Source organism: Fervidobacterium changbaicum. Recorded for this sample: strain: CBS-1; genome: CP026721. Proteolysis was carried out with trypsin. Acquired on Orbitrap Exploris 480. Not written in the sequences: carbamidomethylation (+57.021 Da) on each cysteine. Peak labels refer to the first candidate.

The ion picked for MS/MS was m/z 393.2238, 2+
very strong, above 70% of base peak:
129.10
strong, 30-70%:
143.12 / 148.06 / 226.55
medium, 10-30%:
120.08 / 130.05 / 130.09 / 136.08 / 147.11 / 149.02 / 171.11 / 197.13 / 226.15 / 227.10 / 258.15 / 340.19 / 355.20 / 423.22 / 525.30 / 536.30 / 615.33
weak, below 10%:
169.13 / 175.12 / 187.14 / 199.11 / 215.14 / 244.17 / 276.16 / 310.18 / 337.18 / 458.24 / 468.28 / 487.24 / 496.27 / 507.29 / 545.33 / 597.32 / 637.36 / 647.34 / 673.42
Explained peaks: a2 (143.12), y1 (148.06), y1-H2O (130.05), b5 (525.30), y5 (615.33), PEI internal (340.19), KPE internal (355.20), b2 (171.11), IKPE internal (468.28), KPE-H2O internal (337.18), b5-H2O (507.29), y5-H2O (597.32), y4 (487.24)
Peptide call: GIKPEIE (high, 95%)
Modifications: none
Formula: C35H60N8O12
Calculated mass: 784.4331 Da
Precursor mass error: -0.0 ppm
Explained intensity: 37%
Backbone bonds with an ion: 4 of 6
Species: Fervidobacterium changbaicum
Specificity: one end was not made by the enzyme
Residues whose order the peaks leave open: G1-I2, P4-E5